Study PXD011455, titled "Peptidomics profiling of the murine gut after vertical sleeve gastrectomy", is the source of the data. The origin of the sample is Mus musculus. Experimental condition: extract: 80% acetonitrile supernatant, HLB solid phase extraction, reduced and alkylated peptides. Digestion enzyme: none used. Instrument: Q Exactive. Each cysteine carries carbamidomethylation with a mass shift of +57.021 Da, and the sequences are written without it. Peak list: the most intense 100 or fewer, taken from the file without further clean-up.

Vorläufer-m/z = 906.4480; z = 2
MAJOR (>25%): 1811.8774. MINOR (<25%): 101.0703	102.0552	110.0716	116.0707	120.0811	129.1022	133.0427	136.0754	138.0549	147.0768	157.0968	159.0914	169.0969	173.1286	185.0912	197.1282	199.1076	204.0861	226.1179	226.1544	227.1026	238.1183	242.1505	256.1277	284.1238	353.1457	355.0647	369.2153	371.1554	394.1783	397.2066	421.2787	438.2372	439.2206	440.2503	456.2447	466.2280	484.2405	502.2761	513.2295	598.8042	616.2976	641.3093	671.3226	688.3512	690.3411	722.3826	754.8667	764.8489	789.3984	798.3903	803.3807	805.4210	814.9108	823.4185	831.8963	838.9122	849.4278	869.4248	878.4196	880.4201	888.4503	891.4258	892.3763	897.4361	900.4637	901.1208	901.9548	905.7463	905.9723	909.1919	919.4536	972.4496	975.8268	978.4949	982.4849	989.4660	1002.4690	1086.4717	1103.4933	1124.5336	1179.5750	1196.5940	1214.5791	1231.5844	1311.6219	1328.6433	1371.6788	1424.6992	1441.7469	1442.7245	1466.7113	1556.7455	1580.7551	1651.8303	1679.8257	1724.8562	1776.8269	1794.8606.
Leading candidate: SPADLPKNWDWRNVN - 99%
Error: +3.5 ppm
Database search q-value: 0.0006
Protein: Cathepsin Z (Ctsz, Q9WUU7)
Protein positions: 60-74
Neutral mass: 1810.881 Da
Peak annotations: 1811.8774: prec | 1328.6433: y10 | 688.3512: y5 | 371.1554: b4 | 1124.5336: b10 | 1679.8257: b14 | 1311.6219: y10-NH3 | 484.2405: b5 | 1441.7469: y11 | 1103.4933: y8 | 456.2447: a5 | 1651.8303: a14 | 671.3226: y5-NH3 | 1580.7551: b13 | 1556.7455: y12 | 284.1238: PAD internal | 989.4660: y7 | 466.2280: b5-H2O | 1724.8562: y14 | 185.0912: b2 | 897.4361: prec-H2O++ | 238.1183: b3-H2O | 157.0968: a2 | 803.3807: y6 | 256.1277: b3 | 1086.4717: y8-NH3 | 1231.5844: y9 | 397.2066: PADL internal | 1424.6992: y11-NH3 | 159.0914: immonium W | 353.1457: b4-H2O | 502.2761: y4 | 1466.7113: b12 | 616.2976: y9++ | 1214.5791: y9-NH3 | 831.8963: b14-NH3++ | 823.4185: b8 | 805.4210: b8-H2O